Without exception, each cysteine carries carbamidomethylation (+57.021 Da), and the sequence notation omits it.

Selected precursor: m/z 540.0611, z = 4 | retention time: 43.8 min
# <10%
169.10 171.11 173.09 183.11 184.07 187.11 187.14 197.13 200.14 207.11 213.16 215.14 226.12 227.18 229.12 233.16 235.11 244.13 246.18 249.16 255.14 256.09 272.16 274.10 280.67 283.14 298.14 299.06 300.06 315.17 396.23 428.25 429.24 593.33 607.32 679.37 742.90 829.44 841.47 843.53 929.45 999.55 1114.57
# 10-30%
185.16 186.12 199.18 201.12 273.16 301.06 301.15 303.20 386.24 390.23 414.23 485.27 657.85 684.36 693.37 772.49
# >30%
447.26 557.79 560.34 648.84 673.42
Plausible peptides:
* GKDLAKDLGTDVTAVLIGSGVK [99%]
PTMs: none
Elemental formula: C94H165N25O32
Theoretical neutral mass: 2156.2052 Da
Mass error: +4.7 ppm
Explained intensity: 87%
Bonds covered: 16 of 21
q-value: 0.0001
Protein: Caffeyl-CoA reductase-Etf complex subunit CarE (etfA, C7G573)
Residues: 31-52
Order taken from the database: G1-K2, K6-L8, G9-T10, V21-K22
Interpreted peaks: 447.26 y5 | 560.34 y6 | 673.42 y7 | 648.84 b13-H2O(2+) | 557.79 b11(2+) | 301.15 b3 | 693.37 b14(2+) | 199.18 LI-CO internal | 414.23 b4 | 273.16 a3 | 186.12 b2 | 772.49 y8 | 485.27 b5 | 684.36 b14-H2O(2+) | 390.23 y4 | 303.20 y3 | 185.16 VL-CO internal | 201.12 VT internal | 657.85 b13(2+) | 386.24 a4 | 607.32 b12(2+) | 1114.57 b11 | 171.11 LG internal | 187.11 y4-NH3(2+) | 843.53 y9 | 173.09 TA internal | 742.90 b15(2+) | 429.24 y5-H2O | 246.18 y2 | 227.18 LI internal | 256.09 GTD-H2O internal | 213.16 VL internal | 229.12 DL internal | 272.16 y6-NH3(2+) | 283.14 b3-H2O | 280.67 y6(2+) | 315.17 AKD internal | 274.10 GTD internal | 169.10 b2-NH3 | 841.47 b8 | 999.55 b10 | 396.23 b4-H2O | 183.11 VT-H2O internal | 244.13 KD internal | 428.25 KDLA internal | 200.14 AK internal

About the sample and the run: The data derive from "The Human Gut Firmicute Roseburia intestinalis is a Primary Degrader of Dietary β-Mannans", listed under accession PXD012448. Sampled organism(s): Roseburia intestinalis L1-82. Recorded for this sample: strain: L1-82; genome: PRJNA30005; medium: YCFA with 0.5% glucose; time: mid-exponential phase. Protein cleavage by trypsin. Spectra were acquired by HCD fragmentation; the instrument was Q Exactive.